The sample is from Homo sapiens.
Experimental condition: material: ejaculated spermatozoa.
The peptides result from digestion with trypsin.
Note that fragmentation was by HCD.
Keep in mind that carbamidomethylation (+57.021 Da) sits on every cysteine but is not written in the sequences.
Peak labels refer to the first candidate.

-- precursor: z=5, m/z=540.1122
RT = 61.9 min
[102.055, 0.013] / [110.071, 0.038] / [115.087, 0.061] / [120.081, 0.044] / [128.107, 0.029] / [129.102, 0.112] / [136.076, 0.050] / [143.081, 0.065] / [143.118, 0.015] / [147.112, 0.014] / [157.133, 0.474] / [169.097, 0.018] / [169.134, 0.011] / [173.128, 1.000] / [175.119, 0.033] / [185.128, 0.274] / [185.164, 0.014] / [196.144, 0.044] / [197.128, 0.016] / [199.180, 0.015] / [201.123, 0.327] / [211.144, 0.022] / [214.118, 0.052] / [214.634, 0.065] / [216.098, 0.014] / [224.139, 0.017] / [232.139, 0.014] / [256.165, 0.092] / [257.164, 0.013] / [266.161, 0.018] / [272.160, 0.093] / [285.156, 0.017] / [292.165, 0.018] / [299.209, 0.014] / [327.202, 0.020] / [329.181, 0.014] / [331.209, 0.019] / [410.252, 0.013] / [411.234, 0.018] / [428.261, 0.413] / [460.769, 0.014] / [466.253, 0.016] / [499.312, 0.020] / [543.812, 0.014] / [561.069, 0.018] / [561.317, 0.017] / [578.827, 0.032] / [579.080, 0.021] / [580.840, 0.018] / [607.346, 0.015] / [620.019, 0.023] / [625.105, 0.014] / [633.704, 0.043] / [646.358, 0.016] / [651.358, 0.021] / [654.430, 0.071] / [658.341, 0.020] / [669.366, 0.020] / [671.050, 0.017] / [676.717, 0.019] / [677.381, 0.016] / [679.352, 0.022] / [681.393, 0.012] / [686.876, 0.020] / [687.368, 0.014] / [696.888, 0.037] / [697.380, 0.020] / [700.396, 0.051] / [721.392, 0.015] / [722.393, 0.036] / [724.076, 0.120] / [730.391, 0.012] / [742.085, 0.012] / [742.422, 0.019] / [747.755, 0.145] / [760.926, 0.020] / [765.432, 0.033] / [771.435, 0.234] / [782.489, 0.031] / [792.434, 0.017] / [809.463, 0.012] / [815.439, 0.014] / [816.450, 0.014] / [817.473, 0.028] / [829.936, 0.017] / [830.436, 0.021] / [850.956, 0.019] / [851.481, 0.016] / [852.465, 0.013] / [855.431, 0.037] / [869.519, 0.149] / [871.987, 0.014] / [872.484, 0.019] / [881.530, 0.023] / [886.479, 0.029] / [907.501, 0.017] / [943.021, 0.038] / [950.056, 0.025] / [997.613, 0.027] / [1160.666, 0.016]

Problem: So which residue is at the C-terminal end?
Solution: Arginine (R)

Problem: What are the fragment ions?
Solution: 175.119 is y(1) +R; 232.139 is y(2) +G; 331.209 is y(3) +V; 428.261 is y(4) +P; 214.634 is y(4)²⁺; 654.430 is y(6) +LL; 782.489 is y(7) +Q; 869.519 is y(8) +S; 997.613 is y(9) +K; 499.312 is y(9)²⁺; 1160.666 is y(10) +Y; 580.840 is y(10)²⁺; 646.358 is y(11)²⁺ +M; 696.888 is y(12)²⁺ +T; 760.926 is y(13)²⁺ +K; 817.473 is y(14)²⁺ +L; 881.530 is y(15)²⁺ +K; 950.056 is y(16)²⁺ +H; 633.704 is y(16)³⁺; 676.717 is y(17)³⁺ +E; 700.396 is y(18)³⁺ +A; 724.076 is y(19)³⁺ +A; 747.755 is y(20)³⁺ +A; 771.435 is y(21)³⁺ +A; 201.123 is b(2) +SL; 272.160 is b(3) +A; 410.252 is y(4)-H2O; 411.234 is y(4)-NH3; 173.128 is a(2); 115.087 is internal AA-CO; 143.081 is internal AA; 157.133 is internal LA-CO; 169.134 is internal PV-CO; 185.128 is internal LA; 197.128 is internal PV; 211.144 is internal LP; 214.118 is internal AAA; 216.098 is internal SQ; 256.165 is internal ALA; 266.161 is internal HK; 285.156 is internal AAAA; 292.165 is internal YK; 327.202 is internal ALAA; 329.181 is internal SQL; 102.055 is imm(E); 110.071 is imm(H); 136.076 is imm(Y)

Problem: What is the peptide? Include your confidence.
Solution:
1) SLALAAAAEHKLKTMYKSQLLPVGR (very high)

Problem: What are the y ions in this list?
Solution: y1, y2, y3, y4, y6, y7, y8, y9, y10, y11, y12, y13, y14, y15, y16, y17, y18, y19, y20 and y21.

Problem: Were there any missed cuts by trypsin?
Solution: 3: after K11, K13 and K17.

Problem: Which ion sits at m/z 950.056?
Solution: You are looking at y(16)²⁺ at m/z 950.056, which corresponds to the last 16 residues (HKLKTMYKSQLLPVGR), charge 2+.